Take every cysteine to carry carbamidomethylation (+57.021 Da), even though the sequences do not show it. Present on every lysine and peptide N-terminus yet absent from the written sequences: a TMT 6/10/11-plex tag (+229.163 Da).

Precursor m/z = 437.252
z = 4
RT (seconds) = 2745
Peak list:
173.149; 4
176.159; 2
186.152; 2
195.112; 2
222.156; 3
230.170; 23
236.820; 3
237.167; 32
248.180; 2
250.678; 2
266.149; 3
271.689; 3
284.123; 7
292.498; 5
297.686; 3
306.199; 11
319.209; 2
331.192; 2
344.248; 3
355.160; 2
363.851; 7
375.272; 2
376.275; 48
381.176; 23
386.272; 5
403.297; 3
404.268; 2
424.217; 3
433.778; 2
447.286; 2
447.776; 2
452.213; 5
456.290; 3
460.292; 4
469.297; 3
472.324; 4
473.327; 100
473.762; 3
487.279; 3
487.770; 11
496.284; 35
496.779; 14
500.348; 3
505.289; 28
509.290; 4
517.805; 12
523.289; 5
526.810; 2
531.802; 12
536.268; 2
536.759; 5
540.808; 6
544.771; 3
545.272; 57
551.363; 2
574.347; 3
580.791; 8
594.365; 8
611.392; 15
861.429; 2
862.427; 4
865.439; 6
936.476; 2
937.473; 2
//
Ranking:
1) RRS[Phospho]PPADAIPK: 99%
PTMs: phosphorylation on S3; Elemental formula: C68[13C]8H131N20[15N]2O22P; Monoisotopic mass: 1744.9755 Da; Intensity explained: 69%; Backbone bonds with an ion: 6 of 10; Protein match: Regulator of chromosome condensation (RCC1, P18754); Species: Homo sapiens; Observed mass: 1744.979 Da; Order taken from the database: S3-D7
Interpreted peaks: {"195.112": "internal-PP", "230.170": "tag ion", "237.167": "y2 2+", "266.149": "internal-PPA", "271.689": "b2 2+", "284.123": "internal-PAD", "306.199": "b3-H3PO4 2+", "355.160": "internal-PADA", "363.851": "b7 3+", "376.275": "y1", "381.176": "internal-PPAD", "386.272": "b1", "452.213": "internal-PPADA", "473.327": "y2", "496.284": "b7-H3PO4 2+", "531.802": "b8-H3PO4 2+", "536.268": "b7-H2O 2+", "536.759": "b7-NH3 2+", "545.272": "b7 2+", "580.791": "b8 2+", "611.392": "b3-H3PO4"}

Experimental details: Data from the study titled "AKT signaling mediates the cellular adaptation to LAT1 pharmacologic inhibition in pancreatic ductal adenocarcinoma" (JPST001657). The origin of the sample is Homo sapiens. The digest was prepared with trypsin. Mass spectrometer: Q Exactive.